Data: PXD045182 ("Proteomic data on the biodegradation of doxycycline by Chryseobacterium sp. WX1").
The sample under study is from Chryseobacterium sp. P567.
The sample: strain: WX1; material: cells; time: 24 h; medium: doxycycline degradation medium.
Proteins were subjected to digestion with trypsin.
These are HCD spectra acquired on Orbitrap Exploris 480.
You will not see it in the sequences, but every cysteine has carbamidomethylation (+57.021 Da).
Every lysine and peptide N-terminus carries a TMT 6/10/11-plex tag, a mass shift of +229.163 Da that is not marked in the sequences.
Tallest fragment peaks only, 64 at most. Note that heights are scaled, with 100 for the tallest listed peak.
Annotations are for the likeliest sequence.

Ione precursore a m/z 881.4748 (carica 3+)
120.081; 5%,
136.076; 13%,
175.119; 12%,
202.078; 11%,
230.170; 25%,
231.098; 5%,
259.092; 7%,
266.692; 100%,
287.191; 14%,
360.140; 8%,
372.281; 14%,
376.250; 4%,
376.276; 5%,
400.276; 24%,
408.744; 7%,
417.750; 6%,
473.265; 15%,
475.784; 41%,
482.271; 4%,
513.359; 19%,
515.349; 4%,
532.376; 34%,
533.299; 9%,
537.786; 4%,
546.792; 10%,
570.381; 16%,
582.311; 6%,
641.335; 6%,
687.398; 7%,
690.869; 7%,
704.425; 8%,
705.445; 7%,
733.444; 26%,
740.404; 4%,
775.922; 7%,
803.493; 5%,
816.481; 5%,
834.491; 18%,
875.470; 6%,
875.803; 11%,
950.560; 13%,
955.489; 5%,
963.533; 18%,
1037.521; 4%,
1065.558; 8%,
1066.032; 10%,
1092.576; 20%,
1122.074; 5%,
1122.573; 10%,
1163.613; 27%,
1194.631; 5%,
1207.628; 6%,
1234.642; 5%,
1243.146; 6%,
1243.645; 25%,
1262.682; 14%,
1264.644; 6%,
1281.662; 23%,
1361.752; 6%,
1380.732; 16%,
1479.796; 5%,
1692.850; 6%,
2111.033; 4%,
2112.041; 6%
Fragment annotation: 175.12 [y1 +R] | 532.38 [y2 +K] | 266.69 [y2^2] | 704.43 [y4 +GD] | 803.49 [y5 +V] | 950.56 [y6 +F] | 475.78 [y6^2] | 533.30 [y7^2 +D] | 1194.63 [y8 +Q(deam)] | 1281.66 [y9 +S] | 641.34 [y9^2] | 1380.73 [y10 +V] | 690.87 [y10^2] | 1479.80 [y11 +V] | 740.40 [y11^2] | 775.92 [y12^2 +A] | 955.49 [y15^2 +TEE] | 1122.07 [y18^2 +LGY] | 287.19 [b1 +G] | 400.28 [b2 +I] | 513.36 [b3 +L] | 570.38 [b4 +G] | 733.44 [b5 +Y] | 834.49 [b6 +T] | 963.53 [b7 +E] | 1092.58 [b8 +E] | 1163.61 [b9 +A] | 1262.68 [b10 +V] | 1361.75 [b11 +V] | 1692.85 [b14 +SQ(deam)D] | 2111.03 [b18] | 1234.64 [b19^2 +K] | 515.35 [y2-NH3] | 687.40 [y4-NH3] | 1264.64 [y9-NH3] | 2112.04 [y17-H2O] | 816.48 [b6-H2O] | 372.28 [a2] | 705.45 [a5] | 875.47 [prec-H2O^3] | 875.80 [prec-NH3^3] | 231.10 [int TE] | 259.09 [int EE] | 360.14 [int TEE] | 120.08 [immonium F] | 136.08 [immonium Y] | 230.17 [cleaved tag] | 1122.57 [y18^2 M+1]
Putative peptide: GILGYTEEAVVSQ(deam)DFVGDKR
Est. probability: 98%
Theoretical neutral mass: 2641.4005 Da | Explained intensity: 83% | Backbone bonds with an ion: 18 of 19 | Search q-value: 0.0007 | Protein: Glyceraldehyde-3-phosphate dehydrogenase (gap, A0A411DKE2) | Location: 272-291 | Measured neutral mass: 2641.403 Da | Residues whose order the peaks leave open: G17-D18